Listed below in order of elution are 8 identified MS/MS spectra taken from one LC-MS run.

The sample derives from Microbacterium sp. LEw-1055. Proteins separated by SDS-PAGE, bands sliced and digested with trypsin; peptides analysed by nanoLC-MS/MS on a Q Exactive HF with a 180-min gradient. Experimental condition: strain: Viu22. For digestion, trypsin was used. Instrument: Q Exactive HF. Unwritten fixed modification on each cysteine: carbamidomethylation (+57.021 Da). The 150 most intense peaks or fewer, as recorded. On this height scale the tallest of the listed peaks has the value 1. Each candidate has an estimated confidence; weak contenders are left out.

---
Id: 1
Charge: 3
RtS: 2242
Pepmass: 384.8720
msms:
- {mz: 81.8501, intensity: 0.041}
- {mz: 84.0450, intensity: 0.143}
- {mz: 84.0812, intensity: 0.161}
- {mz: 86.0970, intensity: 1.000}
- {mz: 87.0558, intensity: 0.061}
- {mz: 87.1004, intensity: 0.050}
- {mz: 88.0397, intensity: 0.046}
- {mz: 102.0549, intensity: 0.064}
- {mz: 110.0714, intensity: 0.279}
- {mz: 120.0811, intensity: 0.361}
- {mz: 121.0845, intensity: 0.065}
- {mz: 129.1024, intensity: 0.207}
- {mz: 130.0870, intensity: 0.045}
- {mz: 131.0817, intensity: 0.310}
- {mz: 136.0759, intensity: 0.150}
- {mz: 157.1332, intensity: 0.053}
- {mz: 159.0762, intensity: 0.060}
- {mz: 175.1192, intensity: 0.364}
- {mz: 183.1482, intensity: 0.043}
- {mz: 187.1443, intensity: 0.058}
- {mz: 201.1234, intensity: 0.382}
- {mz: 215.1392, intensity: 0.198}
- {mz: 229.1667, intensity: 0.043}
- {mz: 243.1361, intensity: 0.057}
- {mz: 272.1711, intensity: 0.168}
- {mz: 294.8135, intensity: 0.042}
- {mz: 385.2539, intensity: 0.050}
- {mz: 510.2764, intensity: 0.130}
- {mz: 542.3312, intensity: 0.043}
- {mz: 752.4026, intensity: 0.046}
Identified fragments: 86.0970 is imm(L/I), 175.1192 is y1, 131.0817 is a2, 110.0714 is imm(H), 215.1392 is int. LE-CO, 84.0450 is imm(E-H2O), 510.2764 is y4, 102.0549 is imm(E), 159.0762 is b2, 243.1361 is int. LE, 87.1004 is imm(L/I) 13C, 752.4026 is y6
Sequence: SALEELPHTR
Assignment confidence: 0.90
Molecular formula: C49H81N15O17
Calculated mass: 1151.5935 Da
Error: +0.6 ppm
Observed mass: 1151.594 Da

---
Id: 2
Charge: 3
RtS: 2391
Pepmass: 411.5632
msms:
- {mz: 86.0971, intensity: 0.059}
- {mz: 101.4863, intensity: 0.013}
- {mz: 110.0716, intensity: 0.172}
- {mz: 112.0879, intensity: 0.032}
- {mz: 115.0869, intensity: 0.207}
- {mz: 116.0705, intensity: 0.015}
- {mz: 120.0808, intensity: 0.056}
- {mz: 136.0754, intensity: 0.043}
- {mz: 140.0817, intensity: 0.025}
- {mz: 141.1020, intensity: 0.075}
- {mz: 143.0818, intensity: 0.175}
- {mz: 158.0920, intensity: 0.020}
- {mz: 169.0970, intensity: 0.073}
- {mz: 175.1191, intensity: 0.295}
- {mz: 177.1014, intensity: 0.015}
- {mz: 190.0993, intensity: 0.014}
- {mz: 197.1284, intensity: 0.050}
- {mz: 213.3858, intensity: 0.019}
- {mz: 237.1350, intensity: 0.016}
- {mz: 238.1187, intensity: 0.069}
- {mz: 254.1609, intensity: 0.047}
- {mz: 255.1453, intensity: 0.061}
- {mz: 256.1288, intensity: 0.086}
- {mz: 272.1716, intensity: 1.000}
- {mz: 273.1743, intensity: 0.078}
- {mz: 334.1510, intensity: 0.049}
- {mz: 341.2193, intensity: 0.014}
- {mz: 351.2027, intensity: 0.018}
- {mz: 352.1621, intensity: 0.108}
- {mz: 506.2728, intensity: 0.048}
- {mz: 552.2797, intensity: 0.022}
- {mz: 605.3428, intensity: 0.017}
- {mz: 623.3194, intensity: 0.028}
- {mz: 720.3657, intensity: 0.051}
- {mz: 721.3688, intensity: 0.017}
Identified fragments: 272.1716 is y2, 175.1191 is y1, 115.0869 is a2, 143.0818 is b2, 110.0716 is imm(H), 352.1621 is int. HVD, 256.1288 is int. PAS, 273.1743 is y2 13C, 141.1020 is int. PA-CO, 169.0970 is int. PA, 238.1187 is int. PAS-H2O, 255.1453 is y2-NH3, 86.0971 is imm(L/I), 197.1284 is int. VP, 506.2728 is int. PASIH, 254.1609 is y2-H2O, 112.0879 is imm(R-NH3), 623.3194 is y5, 158.0920 is y1-NH3, 605.3428 is int. PASIHV, 237.1350 is int. HV
Sequence: AAVPASIHVDPR
Assignment confidence: 0.90
Molecular formula: C54H89N17O16
Calculated mass: 1231.6673 Da
Error: +0.4 ppm
Observed mass: 1231.668 Da

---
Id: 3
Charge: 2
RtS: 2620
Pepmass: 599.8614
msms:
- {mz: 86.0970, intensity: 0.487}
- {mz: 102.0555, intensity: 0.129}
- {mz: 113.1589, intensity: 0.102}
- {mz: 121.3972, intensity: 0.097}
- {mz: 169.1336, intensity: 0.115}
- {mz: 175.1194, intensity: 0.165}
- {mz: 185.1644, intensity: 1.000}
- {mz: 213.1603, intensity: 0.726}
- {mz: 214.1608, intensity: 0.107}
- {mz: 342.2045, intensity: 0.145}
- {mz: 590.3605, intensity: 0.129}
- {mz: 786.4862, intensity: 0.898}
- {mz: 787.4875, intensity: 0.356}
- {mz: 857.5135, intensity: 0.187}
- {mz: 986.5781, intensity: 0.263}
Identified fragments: 185.1644 is a2, 786.4862 is y7, 213.1603 is b2, 86.0970 is imm(L/I), 787.4875 is y7 13C, 986.5781 is y9, 857.5135 is y8, 175.1194 is y1, 342.2045 is b3, 102.0555 is imm(E), 590.3605 is y5
Sequence: VLEAPVSLSKR
Assignment confidence: 0.99
Molecular formula: C53H95N15O16
Calculated mass: 1197.7081 Da
Error: +0.1 ppm
Observed mass: 1197.708 Da

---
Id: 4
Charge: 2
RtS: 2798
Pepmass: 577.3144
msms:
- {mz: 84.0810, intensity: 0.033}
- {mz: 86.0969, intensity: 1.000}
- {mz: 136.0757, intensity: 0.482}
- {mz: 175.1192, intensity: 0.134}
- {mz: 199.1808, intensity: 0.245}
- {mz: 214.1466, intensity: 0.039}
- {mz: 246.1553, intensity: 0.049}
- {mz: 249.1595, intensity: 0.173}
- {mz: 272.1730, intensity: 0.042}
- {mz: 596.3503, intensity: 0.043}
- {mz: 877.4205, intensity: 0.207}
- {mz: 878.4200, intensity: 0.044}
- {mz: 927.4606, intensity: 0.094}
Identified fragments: 86.0969 is imm(L/I), 199.1808 is a2, 175.1192 is y1, 927.4606 is y9, 596.3503 is y6, 272.1730 is y2
Sequence: LISDEGPAVPR
Assignment confidence: 0.90
Molecular formula: C50H84N14O17
Calculated mass: 1152.6139 Da
Error: +0.3 ppm
Observed mass: 1152.614 Da

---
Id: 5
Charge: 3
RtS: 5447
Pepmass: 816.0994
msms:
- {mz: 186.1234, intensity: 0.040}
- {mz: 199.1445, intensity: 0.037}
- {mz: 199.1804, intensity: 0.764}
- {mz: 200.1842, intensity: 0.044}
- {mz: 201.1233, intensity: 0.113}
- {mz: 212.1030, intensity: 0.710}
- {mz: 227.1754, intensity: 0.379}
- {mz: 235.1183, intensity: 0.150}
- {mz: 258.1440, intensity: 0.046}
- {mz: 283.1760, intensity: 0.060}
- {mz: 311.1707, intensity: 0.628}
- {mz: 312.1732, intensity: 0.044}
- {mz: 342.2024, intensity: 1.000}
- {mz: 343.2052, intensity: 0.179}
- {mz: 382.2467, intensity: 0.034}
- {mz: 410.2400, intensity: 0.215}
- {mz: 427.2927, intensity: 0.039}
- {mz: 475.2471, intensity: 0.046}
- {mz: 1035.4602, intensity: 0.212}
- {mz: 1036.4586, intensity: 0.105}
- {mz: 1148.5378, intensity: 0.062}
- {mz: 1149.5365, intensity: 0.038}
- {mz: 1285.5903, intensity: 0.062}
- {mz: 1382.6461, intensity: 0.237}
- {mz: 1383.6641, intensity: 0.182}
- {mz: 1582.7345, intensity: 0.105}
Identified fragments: 342.2024 is b3, 199.1804 is a2, 212.1030 is int. PN, 311.1707 is int. PNV, 227.1754 is b2, 1382.6461 is y13, 410.2400 is int. PNVV, 1035.4602 is y10, 343.2052 is b3 13C, 235.1183 is int. PH, 201.1233 is int. VT, 1582.7345 is y15, 1036.4586 is y10 13C, 1285.5903 is y12, 1148.5378 is y11, 475.2471 is y4, 258.1440 is y2-H2O, 200.1842 is a2 13C, 312.1732 is int. PNV 13C, 1149.5365 is y11 13C, 199.1445 is int. VV
Sequence: LLDLPNVVVTPHLGASTDEAQEK
Assignment confidence: 0.90
Molecular formula: C107H176N28O37
Calculated mass: 2445.2751 Da
Error: +0.5 ppm
Observed mass: 2445.276 Da

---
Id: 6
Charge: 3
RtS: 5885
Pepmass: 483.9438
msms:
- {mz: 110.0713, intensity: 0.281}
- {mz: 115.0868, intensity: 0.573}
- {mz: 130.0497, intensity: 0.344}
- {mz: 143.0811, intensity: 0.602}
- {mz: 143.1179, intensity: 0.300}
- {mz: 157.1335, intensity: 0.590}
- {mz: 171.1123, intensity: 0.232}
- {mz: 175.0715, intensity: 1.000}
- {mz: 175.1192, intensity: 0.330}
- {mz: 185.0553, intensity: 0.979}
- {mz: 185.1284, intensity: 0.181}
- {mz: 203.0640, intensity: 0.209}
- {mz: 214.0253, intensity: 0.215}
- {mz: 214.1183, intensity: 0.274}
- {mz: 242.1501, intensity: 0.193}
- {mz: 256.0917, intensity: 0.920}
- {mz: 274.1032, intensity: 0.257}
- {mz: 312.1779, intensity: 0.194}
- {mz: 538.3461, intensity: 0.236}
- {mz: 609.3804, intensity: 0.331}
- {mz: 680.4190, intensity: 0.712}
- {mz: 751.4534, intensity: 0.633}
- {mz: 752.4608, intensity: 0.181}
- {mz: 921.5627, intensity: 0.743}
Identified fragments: 175.0715 is a2, 185.0553 is b2-H2O, 256.0917 is b3-H2O, 921.5627 is y9, 680.4190 is y6, 751.4534 is y7, 143.0811 is int. AA, 157.1335 is int. AI-CO, 115.0868 is int. AA-CO, 609.3804 is y5, 175.1192 is y1, 143.1179 is int. IG-CO, 110.0713 is imm(H), 214.1183 is int. AAA, 274.1032 is b3, 538.3461 is y4, 171.1123 is int. IG, 203.0640 is b2, 312.1779 is y2, 242.1501 is int. AIG, 752.4608 is y7 13C, 185.1284 is int. AI
Sequence: DSAAAIGLAAAILHR
Assignment confidence: 0.99
Molecular formula: C63H108N20O19
Calculated mass: 1448.8100 Da
Error: -0.3 ppm
Observed mass: 1448.810 Da

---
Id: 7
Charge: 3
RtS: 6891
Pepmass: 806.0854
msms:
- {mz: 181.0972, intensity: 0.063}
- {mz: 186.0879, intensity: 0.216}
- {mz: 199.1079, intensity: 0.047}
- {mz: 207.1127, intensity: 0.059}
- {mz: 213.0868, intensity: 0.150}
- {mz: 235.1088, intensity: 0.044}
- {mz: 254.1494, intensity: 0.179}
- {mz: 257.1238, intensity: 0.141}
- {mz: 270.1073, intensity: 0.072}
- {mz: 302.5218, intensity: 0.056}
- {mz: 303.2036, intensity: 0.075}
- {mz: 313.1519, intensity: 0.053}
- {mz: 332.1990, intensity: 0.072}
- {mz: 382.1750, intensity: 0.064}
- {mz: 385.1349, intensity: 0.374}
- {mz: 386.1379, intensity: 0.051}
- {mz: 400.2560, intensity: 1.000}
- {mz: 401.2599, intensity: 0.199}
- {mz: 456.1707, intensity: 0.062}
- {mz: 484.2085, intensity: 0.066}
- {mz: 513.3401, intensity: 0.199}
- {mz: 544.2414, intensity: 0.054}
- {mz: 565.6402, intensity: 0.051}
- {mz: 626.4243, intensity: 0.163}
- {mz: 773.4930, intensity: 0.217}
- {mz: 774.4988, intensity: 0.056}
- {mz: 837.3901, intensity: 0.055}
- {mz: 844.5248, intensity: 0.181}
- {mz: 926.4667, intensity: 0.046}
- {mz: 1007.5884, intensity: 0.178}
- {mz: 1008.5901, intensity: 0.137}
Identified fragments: 400.2560 is y4, 385.1349 is int. PDGD, 773.4930 is y7, 186.0879 is b2, 401.2599 is y4 13C, 513.3401 is y5, 844.5248 is y8, 254.1494 is int. PGV, 1007.5884 is y9, 626.4243 is y6, 213.0868 is int. PD, 257.1238 is b3, 1008.5901 is y9 13C, 303.2036 is y3, 332.1990 is int. AFI, 270.1073 is int. PDG, 382.1750 is int. YAF, 181.0972 is int. TP-H2O, 207.1127 is int. YA-CO, 774.4988 is y7 13C, 544.2414 is b6, 386.1379 is int. PDGD 13C, 199.1079 is int. TP, 926.4667 is b10, 235.1088 is int. YA
Sequence: NAAGETPTIAPDGDVYAFILPGVK
Assignment confidence: 0.90
Molecular formula: C110H170N26O35
Calculated mass: 2415.2322 Da
Error: +0.9 ppm
Observed mass: 2415.234 Da

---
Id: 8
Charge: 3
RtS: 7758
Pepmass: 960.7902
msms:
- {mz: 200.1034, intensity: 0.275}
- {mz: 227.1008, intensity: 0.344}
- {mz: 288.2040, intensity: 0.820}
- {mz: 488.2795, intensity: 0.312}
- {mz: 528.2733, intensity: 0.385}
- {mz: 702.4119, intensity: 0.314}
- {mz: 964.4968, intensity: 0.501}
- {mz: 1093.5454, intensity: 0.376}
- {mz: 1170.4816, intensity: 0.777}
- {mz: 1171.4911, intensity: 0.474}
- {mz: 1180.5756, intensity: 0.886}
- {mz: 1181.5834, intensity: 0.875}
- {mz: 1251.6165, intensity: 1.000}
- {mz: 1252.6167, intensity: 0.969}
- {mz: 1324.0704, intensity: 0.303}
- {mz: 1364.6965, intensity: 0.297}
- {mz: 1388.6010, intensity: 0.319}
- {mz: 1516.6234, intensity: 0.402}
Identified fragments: 1251.6165 is y11, 1252.6167 is y11 13C, 1180.5756 is y10, 1181.5834 is y10 13C, 288.2040 is y2, 1170.4816 is b10, 964.4968 is y8, 1171.4911 is b10 13C, 528.2733 is b4, 1093.5454 is y9, 227.1008 is int. PE, 1388.6010 is b12, 702.4119 is y6, 488.2795 is y4, 1364.6965 is y12, 200.1034 is int. AQ
Sequence: ERELPEADDDFAQIASEFDTIAELR
Assignment confidence: 0.90
Molecular formula: C124H190N32O47
Calculated mass: 2879.3461 Da
Error: +0.9 ppm
Observed mass: 2879.349 Da